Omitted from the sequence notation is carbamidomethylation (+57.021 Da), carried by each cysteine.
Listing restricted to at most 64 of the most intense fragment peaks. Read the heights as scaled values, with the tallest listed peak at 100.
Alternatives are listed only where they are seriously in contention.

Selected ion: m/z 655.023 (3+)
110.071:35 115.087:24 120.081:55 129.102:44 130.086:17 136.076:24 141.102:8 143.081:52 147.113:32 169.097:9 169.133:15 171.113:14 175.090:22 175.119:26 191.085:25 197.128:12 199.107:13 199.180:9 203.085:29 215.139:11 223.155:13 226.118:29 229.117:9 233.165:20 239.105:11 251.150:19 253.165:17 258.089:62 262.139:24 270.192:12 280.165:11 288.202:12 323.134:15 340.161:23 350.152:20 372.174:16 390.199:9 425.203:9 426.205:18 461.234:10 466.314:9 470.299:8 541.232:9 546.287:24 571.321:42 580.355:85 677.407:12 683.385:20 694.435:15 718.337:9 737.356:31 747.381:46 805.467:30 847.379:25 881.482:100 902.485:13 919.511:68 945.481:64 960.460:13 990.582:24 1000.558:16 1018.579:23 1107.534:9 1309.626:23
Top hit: LRPVNPQNVPTPTM[Oxidation]NLR
Est. probability: 99%
Monoisotopic mass: 1962.0469 Da
Intensity explained: 39%
Measured neutral mass: 1962.047 Da
Order not shown by the fragments: L1-R2, P3-V4, P10-T11, P12-N15
Marked peaks:
mz,ion
175.119,y1
253.165,b2-NH3
270.192,b2
288.202,y2
340.161,internal NPQ
466.314,b4
580.355,b5
677.407,b6
683.385,y6-CH4SO
747.381,y6
805.467,b7
881.482,y8-CH4SO
902.485,b8-NH3
919.511,b8
945.481,y8
990.582,a9
1000.558,b9-H2O
1018.579,b9

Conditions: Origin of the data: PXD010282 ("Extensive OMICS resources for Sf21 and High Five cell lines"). Organisms in this study: Spodoptera frugiperda and Trichoplusia ni. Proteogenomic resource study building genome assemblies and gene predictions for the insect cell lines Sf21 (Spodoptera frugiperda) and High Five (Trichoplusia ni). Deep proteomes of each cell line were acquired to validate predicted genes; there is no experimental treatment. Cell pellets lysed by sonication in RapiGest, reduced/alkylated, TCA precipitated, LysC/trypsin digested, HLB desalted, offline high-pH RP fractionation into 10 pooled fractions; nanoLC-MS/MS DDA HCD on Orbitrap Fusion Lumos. The sample: strain: Sf21; material: cells; extract: tryptic peptides, high pH reversed-phase prefractionated; method: MaxQuant Andromeda peak list, HCD FTMS. The protease here was trypsin. Peaks come from MaxQuant's processed lists, in which most multiply charged fragments are given as 1+.